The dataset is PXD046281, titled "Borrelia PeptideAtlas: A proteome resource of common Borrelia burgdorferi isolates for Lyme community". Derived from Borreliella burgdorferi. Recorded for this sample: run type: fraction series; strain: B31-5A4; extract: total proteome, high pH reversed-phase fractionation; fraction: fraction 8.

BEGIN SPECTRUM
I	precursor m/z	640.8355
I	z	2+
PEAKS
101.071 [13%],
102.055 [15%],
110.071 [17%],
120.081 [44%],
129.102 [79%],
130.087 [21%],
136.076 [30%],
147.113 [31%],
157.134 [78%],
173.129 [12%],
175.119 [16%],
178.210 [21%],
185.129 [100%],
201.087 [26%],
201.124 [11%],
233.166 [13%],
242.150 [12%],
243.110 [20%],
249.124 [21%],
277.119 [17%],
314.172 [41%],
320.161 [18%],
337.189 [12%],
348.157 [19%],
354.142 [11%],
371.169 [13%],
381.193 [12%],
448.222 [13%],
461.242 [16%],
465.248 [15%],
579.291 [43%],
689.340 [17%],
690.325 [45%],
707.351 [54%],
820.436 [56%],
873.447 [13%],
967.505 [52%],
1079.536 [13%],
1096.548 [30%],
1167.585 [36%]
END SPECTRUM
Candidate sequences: no reliable match
Measured neutral mass: 1279.656 Da